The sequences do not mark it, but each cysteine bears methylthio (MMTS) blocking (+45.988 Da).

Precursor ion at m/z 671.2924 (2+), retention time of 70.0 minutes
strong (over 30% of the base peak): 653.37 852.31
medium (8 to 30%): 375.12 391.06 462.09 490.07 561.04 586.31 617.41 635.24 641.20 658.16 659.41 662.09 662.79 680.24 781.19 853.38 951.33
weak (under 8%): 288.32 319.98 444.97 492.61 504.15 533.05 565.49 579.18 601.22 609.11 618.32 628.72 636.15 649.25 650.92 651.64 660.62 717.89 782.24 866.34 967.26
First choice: GLCAVAQCESLR (99%)
Modified residues: only the fixed ones | Explained intensity: 64% | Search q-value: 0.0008 | Source protein: Small ribosomal subunit protein uS3 (rps-3, P48152) | Precursor neutral mass: 1340.570 Da | Residues the ladder does not order: G1-L2, S10-R12
Labelled peaks:
319.98,b3+
375.12,y3+
391.06,b4+
462.09,a5+
490.07,b5+
504.15,y4+
561.04,b6+
586.31,y10++
635.24,y5-H2O+
653.37,y5+
662.09,prec-H2O++
781.19,y6+
782.24,y6+ isotope
852.31,y7+
853.38,y7+ isotope
951.33,y8+
967.26,b9+

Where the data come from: The study covers Caenorhabditis elegans and Homo sapiens. Experimental condition: material: whole worms; genotype: HA::PAQR-2 (endogenous tag); extract: anti-HA immunoprecipitate; method: Orbitrap Fusion, CID ion trap. The digesting enzyme was trypsin. Fragmentation type: CID. Low-resolution MS/MS; allow 0.5 m/z on fragment masses.